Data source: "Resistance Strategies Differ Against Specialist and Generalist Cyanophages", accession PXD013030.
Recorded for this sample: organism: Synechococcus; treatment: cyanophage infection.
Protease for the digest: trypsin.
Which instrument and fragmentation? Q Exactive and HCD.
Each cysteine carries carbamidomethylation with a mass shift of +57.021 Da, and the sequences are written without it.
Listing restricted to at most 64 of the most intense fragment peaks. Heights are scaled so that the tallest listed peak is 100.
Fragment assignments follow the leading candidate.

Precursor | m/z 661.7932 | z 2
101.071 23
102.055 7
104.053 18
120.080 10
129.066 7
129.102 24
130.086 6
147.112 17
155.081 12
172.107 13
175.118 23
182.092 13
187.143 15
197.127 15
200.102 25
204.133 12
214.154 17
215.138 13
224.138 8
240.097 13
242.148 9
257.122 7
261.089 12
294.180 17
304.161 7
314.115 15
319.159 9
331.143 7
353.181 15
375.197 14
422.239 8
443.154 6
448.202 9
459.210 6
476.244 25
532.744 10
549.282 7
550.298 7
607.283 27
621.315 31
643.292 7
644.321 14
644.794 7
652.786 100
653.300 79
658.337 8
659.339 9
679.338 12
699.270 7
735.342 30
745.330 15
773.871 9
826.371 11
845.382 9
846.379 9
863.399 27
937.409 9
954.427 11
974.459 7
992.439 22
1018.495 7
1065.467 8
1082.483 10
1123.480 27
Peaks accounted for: y1 +R (175.12), y2 +E (304.16), y3 +A (375.20), y4 +T (476.24), y5 +M (607.28), y6 +Q (735.34), y7 +Q (863.40), y8 +E (992.44), y9 +M (1123.48), b2 +QA (200.10), b3 +M (331.14), y7-H2O (845.38), y7-NH3 (846.38), b2-H2O (182.09), b3-NH3 (314.12), b4-NH3 (443.15), b6-NH3 (699.27), a1 (101.07), a2 (172.11), prec-H2O²⁺ (652.79), int QQ (257.12), int ME (261.09), imm. E (102.06), imm. M (104.05)
Suggested sequence: QAMEQQMTAER
Conf.: 0.99
Chemical formula: C51H87N17O20S2 | Theoretical neutral mass: 1321.5755 Da | Precursor error: -2.7 ppm | Share of listed intensity explained: 48% | Bonds covered: 9 of 10 | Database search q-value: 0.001 | Precursor neutral mass: 1321.572 Da | Specificity: one end was not made by the enzyme